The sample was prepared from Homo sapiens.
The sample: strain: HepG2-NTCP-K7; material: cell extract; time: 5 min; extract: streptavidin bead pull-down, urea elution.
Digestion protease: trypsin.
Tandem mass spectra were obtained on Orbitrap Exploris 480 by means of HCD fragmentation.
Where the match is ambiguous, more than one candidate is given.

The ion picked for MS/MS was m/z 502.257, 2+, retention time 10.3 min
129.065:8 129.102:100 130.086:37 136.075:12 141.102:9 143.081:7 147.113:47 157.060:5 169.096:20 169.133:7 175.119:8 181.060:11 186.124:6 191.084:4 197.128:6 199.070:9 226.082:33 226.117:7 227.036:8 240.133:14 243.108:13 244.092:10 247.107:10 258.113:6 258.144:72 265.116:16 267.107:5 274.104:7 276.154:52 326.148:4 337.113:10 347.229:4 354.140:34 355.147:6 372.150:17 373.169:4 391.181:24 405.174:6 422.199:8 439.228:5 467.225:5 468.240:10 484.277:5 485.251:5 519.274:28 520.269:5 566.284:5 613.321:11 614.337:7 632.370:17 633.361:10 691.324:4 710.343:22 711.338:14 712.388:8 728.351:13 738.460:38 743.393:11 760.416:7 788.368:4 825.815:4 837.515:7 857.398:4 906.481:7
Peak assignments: y1 = 147.113, y2 = 276.154, y3 = 391.181, y4 = 519.274, y6 = 760.416, b2 = 244.092, b3 = 372.150, b5 = 613.321, b6 = 728.351, b7 = 857.398, y1-H2O = 129.102, y1-NH3 = 130.086, y2-H2O = 258.144, y3-H2O = 373.169, y6-NH3 = 743.393, b2-H2O = 226.082, b3-H2O = 354.140, b4-H2O = 467.225, b6-H2O = 710.343, b6-NH3 = 711.338, NQ internal = 243.108
Call: ENQIKDEK (very high)
Modified residues: none
Chemical formula: C41H70N12O17
Calculated mass: 1002.4982 Da
Matched intensity: 60%
Cleavages seen: 6 of 7
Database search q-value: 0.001
Measured neutral mass: 1002.499 Da
Peptide ends: one end was not made by the enzyme